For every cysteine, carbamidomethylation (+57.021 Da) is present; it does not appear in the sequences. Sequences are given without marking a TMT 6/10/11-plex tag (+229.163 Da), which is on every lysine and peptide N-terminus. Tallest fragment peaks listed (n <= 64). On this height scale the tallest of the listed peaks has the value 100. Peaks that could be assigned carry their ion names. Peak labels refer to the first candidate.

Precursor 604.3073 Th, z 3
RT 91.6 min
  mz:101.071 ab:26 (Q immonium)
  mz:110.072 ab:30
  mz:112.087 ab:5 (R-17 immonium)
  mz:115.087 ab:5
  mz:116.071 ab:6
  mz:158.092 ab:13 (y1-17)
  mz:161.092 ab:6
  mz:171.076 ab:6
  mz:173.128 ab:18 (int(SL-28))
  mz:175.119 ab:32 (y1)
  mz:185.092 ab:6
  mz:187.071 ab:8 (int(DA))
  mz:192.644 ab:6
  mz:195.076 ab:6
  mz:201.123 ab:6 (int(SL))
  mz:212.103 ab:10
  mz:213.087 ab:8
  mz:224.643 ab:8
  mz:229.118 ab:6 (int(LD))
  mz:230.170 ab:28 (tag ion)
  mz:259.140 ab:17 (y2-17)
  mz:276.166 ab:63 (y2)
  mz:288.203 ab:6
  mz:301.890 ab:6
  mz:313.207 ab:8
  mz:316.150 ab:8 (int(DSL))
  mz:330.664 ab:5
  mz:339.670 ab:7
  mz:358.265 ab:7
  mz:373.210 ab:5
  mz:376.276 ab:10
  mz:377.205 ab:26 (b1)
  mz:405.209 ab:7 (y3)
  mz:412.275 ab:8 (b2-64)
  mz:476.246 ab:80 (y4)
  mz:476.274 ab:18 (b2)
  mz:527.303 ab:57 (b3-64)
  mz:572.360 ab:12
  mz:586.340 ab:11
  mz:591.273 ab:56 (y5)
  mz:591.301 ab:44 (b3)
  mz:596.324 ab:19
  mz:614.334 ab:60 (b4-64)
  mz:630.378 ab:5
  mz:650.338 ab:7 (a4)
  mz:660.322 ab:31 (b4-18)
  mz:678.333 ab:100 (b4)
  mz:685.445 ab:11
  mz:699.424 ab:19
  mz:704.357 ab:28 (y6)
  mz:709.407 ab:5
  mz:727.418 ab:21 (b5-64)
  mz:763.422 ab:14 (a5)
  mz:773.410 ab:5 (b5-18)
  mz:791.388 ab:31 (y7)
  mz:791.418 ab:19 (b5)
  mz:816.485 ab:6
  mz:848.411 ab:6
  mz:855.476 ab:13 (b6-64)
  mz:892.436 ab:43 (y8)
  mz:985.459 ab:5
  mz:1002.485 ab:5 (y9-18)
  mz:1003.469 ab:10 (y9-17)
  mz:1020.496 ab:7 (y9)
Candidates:
- M[Oxidation]VDSLQTSLDAETR	99%
Modifications: oxidation on M1 | Formula: C71[13C]4H128N19[15N]O29S | Theoretical neutral mass: 1809.8981 Da | Precursor mass error: +1.1 ppm | Cleavages seen: 13 of 13 | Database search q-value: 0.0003 | Neutral mass: 1809.900 Da | Residues whose order the peaks leave open: none

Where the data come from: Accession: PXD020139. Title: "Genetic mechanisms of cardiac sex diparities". The sample comes from Mus musculus. The sample: material: heart; mixed conditions: sexes and strains or genotypes in one TMT set; fraction: 3. enzyme=trypsin. Instrument: Q Exactive HF, HCD.